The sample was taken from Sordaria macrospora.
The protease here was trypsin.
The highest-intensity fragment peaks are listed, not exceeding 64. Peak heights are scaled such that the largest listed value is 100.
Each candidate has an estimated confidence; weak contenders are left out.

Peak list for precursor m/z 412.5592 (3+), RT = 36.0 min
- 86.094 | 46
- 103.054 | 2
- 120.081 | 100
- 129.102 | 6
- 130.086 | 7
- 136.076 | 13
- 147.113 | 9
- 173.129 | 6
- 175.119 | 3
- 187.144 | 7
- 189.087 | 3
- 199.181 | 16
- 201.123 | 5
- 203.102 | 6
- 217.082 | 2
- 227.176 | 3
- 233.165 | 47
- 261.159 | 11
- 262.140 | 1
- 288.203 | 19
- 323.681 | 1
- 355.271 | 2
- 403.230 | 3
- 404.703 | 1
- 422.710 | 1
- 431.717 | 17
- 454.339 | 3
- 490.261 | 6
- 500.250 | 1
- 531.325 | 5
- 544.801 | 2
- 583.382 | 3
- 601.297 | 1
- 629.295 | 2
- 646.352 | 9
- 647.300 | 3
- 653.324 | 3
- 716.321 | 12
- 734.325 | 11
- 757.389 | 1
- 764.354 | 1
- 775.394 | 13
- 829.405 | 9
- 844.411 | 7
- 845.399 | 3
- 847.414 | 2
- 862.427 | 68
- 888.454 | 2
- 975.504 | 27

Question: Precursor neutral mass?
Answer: From (m/z − 1.00728) × 3 we get 1234.656 Da.

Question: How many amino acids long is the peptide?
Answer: It contains 10 residues.

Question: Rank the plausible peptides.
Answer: FLISEDRLDK
Estimated probability: 0.99

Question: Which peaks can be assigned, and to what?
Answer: [(120.081, "imm(F)"), (129.102, "y1-H2O"), (130.086, "y1-NH3"), (147.113, "y1"), (173.129, "internal IS-CO"), (189.087, "internal SE-CO"), (199.181, "internal LI-CO"), (201.123, "internal IS"), (217.082, "internal SE"), (227.176, "internal LI"), (233.165, "a2"), (261.159, "b2"), (262.140, "y2"), (323.681, "y5^2+"), (422.710, "b7-NH3^2+"), (431.717, "y7^2+"), (500.250, "internal DRLD"), (531.325, "y4"), (544.801, "y9^2+"), (646.352, "y5"), (757.389, "y6-H2O"), (775.394, "y6"), (845.399, "y7-NH3"), (862.427, "y7"), (975.504, "y8")]
Another precursor seems to contribute: KLLVEYSDIR [z=3] - y1 175.119, y2 288.203, b3 355.271, y3 403.230, b4 454.339, y4 490.261, b5 583.382, y5 653.324